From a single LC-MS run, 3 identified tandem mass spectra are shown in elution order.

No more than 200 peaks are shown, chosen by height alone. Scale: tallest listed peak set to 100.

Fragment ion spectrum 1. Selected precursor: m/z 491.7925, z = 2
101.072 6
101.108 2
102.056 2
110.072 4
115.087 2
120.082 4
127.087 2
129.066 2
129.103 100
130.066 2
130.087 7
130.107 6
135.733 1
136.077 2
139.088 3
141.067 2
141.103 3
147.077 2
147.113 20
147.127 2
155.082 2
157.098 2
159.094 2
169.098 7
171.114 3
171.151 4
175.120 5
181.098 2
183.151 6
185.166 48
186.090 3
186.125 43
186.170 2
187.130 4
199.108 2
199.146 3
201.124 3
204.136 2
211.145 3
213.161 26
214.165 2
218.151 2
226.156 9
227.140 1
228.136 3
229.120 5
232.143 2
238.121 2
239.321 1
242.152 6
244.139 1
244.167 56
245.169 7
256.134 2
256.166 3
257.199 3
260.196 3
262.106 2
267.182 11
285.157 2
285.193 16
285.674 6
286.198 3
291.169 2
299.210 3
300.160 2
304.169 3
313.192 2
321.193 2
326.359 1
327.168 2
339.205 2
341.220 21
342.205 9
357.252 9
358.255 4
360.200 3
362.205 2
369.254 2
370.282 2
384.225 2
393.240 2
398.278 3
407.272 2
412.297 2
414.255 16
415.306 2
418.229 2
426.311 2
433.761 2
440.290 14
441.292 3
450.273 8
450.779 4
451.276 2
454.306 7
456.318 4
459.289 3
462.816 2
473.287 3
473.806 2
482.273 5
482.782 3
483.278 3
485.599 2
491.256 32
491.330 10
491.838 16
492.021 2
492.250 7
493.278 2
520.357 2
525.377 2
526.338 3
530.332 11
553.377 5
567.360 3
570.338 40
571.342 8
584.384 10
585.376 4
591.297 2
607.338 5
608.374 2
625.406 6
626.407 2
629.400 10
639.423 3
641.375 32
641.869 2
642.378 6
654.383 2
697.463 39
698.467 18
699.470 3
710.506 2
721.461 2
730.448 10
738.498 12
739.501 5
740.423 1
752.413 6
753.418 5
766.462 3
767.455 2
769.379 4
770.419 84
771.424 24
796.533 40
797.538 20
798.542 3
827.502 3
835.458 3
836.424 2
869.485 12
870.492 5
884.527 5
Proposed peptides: {"IVEAPLQGR": "confident"}
Intensity explained: 29%; Bonds covered: 8 of 8; Neutral mass: 981.570 Da
What each peak is:
770.419  y7
185.166  a2
570.338  y5
641.375  y6
213.161  b2
771.424  y7 M+1
869.485  y8
342.205  b3
571.342  y5 M+1
642.378  y6 M+1
752.413  y7-H2O
101.072  immonium Q
285.674  y5++
870.492  y8 M+1
175.120  y1
753.418  y7-H2O M+1
482.782  prec-H2O++
473.287  y4
360.200  y3
214.165  b2 M+1
232.143  y2
102.056  immonium E
186.170  a2 M+1
300.160  internal-VEA
321.193  y6++
339.205  internal-PLQ
Another precursor seems to contribute: GKVLQVLPK, charge 2, m/z 491.33; its peaks: y1 147.113, b2 186.125, y2 244.167, b3 285.193, y3 357.252, b4 398.278, y4 456.318, b5 526.338, y5 584.384, b6 625.406, y6 697.463, y7 796.533

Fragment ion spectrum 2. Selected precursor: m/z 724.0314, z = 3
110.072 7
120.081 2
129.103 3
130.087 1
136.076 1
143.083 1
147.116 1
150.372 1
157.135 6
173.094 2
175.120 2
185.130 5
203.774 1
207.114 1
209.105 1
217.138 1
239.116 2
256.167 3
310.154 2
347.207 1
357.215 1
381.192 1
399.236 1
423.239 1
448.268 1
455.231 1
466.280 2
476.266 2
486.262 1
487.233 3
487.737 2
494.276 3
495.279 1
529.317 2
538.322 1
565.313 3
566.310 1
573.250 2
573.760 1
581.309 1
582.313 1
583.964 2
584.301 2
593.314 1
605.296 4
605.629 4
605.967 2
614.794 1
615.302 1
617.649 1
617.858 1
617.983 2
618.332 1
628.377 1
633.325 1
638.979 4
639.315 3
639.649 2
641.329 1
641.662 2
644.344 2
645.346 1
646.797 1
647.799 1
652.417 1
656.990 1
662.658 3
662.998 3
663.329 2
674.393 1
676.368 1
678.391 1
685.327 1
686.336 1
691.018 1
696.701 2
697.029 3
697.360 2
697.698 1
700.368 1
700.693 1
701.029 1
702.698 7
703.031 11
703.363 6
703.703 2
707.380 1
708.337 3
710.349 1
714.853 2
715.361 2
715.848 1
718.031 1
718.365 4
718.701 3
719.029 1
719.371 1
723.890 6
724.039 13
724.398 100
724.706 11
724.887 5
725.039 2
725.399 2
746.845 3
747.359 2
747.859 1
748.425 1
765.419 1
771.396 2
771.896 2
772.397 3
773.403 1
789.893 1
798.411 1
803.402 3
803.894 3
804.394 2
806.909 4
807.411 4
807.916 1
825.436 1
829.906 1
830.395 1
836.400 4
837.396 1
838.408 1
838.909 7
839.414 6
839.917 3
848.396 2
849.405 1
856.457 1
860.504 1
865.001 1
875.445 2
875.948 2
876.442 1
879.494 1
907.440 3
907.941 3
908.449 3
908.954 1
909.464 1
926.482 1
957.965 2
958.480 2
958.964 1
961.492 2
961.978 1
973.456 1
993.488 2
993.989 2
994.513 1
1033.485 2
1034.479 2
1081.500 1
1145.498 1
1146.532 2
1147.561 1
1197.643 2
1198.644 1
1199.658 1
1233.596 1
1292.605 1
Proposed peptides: {"ALATHALSIFGDHQDVM[Oxidation]ATR": "confident"}
Intensity explained: 44%; Bonds covered: 15 of 19; Neutral mass: 2169.072 Da
What each peak is:
703.031  prec-CH4SO+++ M+1
110.072  immonium H
702.698  prec-CH4SO+++
838.909  y15++
157.135  a2
839.414  y15++ M+1
703.363  prec-CH4SO+++ M+2
185.130  b2
718.365  prec-NH3+++
806.909  y15-CH4SO++
638.979  y17+++
836.400  y7
807.411  y15-CH4SO++ M+1
907.941  y16++ M+1
803.402  y14++
662.998  y18+++ M+1
746.845  y13++
772.397  y7-CH4SO
256.167  b3
494.276  b5
907.440  y16++
718.701  prec-NH3+++ M+1
708.337  y6
487.233  y8++
839.917  y15++ M+2
908.449  y16++ M+2
639.315  y17+++ M+1
565.313  b6
662.658  y18+++
771.396  y14-CH4SO++
715.361  y13-CH4SO++ M+1
993.989  y18++ M+1
875.445  y16-CH4SO++
663.329  y18+++ M+2
771.896  y14-CH4SO++ M+1
875.948  y16-CH4SO++ M+1
466.280  a5
714.853  y13-CH4SO++
644.344  y6-CH4SO
639.649  y17+++ M+2
239.116  y4-NH3++
476.266  b5-H2O
1197.643  b12
993.488  y18++
487.737  y8++ M+1
310.154  internal-ATH
175.120  y1
703.703  prec-CH4SO+++ M+3
120.081  immonium F
957.965  y17++
573.250  y10++
837.396  y7 M+1
1198.644  b12 M+1
718.031  prec-H2O+++
646.797  y11++
1145.498  y10
614.794  y11-CH4SO++
381.192  internal-ATHA
678.391  b7
1199.658  b12 M+2
973.456  y8
593.314  y5
860.504  b9-H2O
455.231  y8-CH4SO++
773.403  y7-CH4SO M+1
765.419  b8
357.215  b4
909.464  y8-CH4SO
807.916  y15-CH4SO++ M+2
830.395  y15-NH3++
908.954  y16++ M+3
645.346  y6-CH4SO M+1
876.442  y16-CH4SO++ M+2
495.279  b5 M+1
347.207  y3
423.239  internal-LATH

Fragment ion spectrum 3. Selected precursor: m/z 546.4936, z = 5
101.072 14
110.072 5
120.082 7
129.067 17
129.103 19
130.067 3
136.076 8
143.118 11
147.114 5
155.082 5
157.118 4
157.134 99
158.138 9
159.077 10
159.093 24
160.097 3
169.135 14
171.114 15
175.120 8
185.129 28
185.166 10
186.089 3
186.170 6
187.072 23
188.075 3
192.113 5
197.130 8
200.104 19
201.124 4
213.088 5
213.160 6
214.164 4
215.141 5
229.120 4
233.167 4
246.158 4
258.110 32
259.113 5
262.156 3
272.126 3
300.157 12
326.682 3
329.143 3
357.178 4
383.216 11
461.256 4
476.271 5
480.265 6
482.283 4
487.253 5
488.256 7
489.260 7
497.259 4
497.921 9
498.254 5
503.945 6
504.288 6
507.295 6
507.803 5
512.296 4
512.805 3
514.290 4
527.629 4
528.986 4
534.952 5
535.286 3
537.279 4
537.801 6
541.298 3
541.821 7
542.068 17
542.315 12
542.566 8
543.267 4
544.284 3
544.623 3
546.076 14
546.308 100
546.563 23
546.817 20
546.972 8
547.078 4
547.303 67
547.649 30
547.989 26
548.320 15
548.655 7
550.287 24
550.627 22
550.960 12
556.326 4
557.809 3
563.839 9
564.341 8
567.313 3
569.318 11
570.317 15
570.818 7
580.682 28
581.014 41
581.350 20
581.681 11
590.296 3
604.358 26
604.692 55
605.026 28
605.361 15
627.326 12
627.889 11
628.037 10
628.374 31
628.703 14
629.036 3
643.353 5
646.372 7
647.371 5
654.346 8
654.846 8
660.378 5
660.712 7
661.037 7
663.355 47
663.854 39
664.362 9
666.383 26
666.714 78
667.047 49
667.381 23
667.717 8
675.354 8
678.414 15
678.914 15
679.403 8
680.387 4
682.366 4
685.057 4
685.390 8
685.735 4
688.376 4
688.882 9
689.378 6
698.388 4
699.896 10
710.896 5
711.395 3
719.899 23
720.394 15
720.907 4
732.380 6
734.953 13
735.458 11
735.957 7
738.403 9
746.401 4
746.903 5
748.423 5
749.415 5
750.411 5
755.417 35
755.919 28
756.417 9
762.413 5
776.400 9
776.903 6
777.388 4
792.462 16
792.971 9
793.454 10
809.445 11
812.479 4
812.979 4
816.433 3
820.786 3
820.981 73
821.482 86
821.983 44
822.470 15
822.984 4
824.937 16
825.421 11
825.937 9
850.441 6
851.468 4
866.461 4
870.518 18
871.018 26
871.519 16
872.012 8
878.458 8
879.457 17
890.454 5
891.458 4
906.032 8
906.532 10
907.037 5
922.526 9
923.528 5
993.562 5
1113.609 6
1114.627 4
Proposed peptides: {"LGTQGLQWPVPTAEHPGTKFLHEGK": "probable"}
Intensity explained: 9%; Bonds covered: 8 of 24; Neutral mass: 2727.432 Da
What each peak is:
159.093  immonium W
550.287  y15+++
550.627  y15+++ M+1
129.103  y1-H2O
824.937  y15++
570.317  b6
171.114  b2
101.072  immonium Q
550.960  y15+++ M+2
143.118  a2
776.400  y14++
120.082  immonium F
480.265  y8++
776.903  y14++ M+1
1113.609  y10
110.072  immonium H
147.114  y1
866.461  b8-H2O
680.387  b7-H2O
357.178  y6-NH3++
698.388  b7
160.097  immonium W M+1
Another precursor seems to contribute: KLELREPIKALGTYSVHAR, charge 4, m/z 546.07; its peaks: y1 175.120, y2 246.158, y3 383.216, y4 482.283, y5 569.318, y6 732.380, y8 890.454

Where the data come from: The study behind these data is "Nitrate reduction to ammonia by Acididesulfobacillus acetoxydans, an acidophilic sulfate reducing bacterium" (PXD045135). Sampled organism(s): Acididesulfobacillus acetoxydans. Sample conditions: strain: DSM 29876; material: cells; medium: anoxic basal medium with glycerol and yeast extract; time: mid-exponential phase; treatment: sulfate as electron acceptor (20 mM sulfate). For digestion, trypsin was used. MS/MS on Orbitrap Exploris 480, fragmentation by HCD.